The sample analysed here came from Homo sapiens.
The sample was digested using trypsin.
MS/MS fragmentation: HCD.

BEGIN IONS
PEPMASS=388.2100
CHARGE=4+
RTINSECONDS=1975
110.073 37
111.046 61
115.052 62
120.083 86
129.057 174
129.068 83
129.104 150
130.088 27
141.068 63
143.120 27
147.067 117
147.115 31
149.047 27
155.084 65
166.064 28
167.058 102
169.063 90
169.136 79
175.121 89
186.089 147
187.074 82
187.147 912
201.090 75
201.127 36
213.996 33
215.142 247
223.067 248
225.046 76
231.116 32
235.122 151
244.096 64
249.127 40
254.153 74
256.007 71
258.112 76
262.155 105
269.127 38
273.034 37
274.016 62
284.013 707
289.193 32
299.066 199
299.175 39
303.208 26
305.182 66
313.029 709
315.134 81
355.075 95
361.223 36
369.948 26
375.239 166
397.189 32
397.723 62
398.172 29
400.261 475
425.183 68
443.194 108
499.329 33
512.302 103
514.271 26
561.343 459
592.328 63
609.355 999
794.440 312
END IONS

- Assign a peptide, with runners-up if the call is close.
  AGGEAGVTLGQPHLSR
Probability correct: 99%

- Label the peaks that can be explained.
  * 175.121 = y1
* 262.155 = y2
* 375.239 = y3
* 512.302 = y4
* 609.355 = y5
* 305.182 = y5++
* 794.440 = y7
* 397.723 = y7++
* 129.068 = b2
* 186.089 = b3
* 315.134 = b4
* 443.194 = b6
* 592.328 = y5-NH3
* 425.183 = b6-H2O
* 244.096 = int. GGE
* 258.112 = int. GEA
* 299.175 = int. LGQ
* 110.073 = imm H

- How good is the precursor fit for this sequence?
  +6.5 ppm, based on a calculated m/z of 388.2075.

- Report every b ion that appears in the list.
  b2, b3, b4 and b6.